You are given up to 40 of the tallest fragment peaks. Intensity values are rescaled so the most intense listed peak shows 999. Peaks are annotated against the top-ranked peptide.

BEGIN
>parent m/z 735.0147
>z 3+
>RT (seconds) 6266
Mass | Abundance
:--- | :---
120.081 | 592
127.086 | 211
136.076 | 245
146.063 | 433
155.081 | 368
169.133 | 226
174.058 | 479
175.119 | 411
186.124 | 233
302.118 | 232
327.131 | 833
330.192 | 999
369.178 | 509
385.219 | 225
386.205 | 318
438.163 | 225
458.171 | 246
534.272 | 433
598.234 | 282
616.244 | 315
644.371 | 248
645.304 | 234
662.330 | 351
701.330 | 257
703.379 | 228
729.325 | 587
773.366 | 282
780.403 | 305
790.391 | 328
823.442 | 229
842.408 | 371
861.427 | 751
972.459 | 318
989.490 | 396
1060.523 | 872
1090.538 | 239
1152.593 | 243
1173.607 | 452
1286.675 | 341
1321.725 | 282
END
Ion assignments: [(534.27, "y4"), (662.33, "y5 +Q"), (790.39, "y6 +Q"), (861.43, "y7 +A"), (989.49, "y8 +Q"), (1060.52, "y9 +A"), (1173.61, "y10 +L"), (174.06, "b1 +(+42.01)-M"), (302.12, "b2 +Q"), (385.22, "y3-H2O"), (386.21, "y3-NH3"), (645.30, "y5-NH3"), (773.37, "y6-NH3"), (972.46, "y8-NH3"), (146.06, "a1"), (127.09, "int. PG-CO"), (155.08, "int. PG"), (327.13, "int. PGGD"), (458.17, "int. PGGDM")]
Likeliest peptide: (+42.01)-MQPGGDMSALLAQAQQMQQK
Assignment confidence: very high, 99%
Mods: acetylation on the N-terminus
Chemical formula: C90H151N27O31S3
Monoisotopic mass: 2202.0231 Da
Explained intensity: 51%
Bonds covered: 9 of 19
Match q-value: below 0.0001
Protein match: Nucleoid-associated protein Rv3716c (Rv3716c, P9WNR9)
Order not fixed by the main ion series: P3-L10, M17-K20

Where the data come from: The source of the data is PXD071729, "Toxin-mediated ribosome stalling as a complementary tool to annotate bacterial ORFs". The origin of the sample is Mycobacterium tuberculosis H37Rv. Enzyme used for proteolysis: trypsin. Mass spectrometer used: Orbitrap Eclipse.